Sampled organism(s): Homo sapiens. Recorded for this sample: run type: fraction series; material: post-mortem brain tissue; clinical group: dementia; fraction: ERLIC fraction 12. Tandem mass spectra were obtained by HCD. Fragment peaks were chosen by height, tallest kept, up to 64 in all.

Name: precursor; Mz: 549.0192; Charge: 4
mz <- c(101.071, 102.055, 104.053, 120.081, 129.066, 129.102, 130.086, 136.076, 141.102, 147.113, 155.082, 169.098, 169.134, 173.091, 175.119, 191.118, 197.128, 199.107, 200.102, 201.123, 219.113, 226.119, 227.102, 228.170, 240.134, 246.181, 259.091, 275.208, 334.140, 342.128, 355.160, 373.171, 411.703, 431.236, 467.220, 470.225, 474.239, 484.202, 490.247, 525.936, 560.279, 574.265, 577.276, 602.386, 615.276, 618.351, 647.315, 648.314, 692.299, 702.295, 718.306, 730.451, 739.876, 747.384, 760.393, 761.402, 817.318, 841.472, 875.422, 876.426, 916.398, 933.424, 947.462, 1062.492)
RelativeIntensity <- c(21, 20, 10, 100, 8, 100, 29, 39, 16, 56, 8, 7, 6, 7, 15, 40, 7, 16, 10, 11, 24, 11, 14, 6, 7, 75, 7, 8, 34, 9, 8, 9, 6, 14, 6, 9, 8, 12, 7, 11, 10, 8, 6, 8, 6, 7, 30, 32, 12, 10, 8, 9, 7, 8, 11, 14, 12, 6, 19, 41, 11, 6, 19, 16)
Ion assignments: y(1) at 147.113 | y(2) at 246.181 | y(4) at 490.247 | y(5) at 618.351 | y(6) at 747.384 | y(7) at 876.426 | y(8) at 947.462 | y(8)^2 at 474.239 | y(9) at 1062.492 | b(2) at 197.128 | y(1)-H2O at 129.102 | y(1)-NH3 at 130.086 | y(2)-H2O at 228.170 | b(11)-NH3^2 at 615.276 | a(2) at 169.134 | internal PED at 342.128 | internal EDK-H2O at 355.160 | internal EDK at 373.171 | internal PEDK at 470.225 | immonium Q at 101.071 | immonium E at 102.055 | immonium Y at 136.076
Hits: {"VPEDKYTAQVDAEEKEDVK": 0.99}
Calculated mass: 2192.0485 Da; Mass error: -0.4 ppm; Protein match: ATP synthase peripheral stalk subunit d, mitochondrial (ATP5PD, O75947); Observed mass: 2192.048 Da